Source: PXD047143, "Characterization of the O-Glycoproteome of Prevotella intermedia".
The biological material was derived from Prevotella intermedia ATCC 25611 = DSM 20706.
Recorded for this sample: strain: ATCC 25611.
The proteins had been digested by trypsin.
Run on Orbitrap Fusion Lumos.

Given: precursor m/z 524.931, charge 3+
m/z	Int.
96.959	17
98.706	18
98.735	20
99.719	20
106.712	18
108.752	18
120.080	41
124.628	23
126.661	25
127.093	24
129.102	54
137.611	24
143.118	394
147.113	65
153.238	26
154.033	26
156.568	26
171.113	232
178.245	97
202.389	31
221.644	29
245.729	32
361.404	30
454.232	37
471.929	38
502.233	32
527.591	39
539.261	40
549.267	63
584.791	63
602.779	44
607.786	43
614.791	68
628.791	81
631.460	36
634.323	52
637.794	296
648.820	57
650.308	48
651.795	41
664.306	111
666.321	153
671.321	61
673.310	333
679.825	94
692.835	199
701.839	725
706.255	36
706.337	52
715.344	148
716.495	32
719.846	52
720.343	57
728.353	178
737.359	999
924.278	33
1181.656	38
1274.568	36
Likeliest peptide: VAAGTGIALLENFMK + a calcium ion in place of two protons (+37.947 Da) (site open) 0.90
What each peak is: {"147.113": "y1+", "539.261": "y4+", "706.255": "y5+", "502.233": "y8++", "666.321": "y12++", "701.839": "y13++", "737.359": "y14++", "171.113": "b2+", "129.102": "y1-H2O+", "692.835": "y13-H2O++", "728.353": "y14-H2O++", "143.118": "a2+", "120.080": "Imm-F"}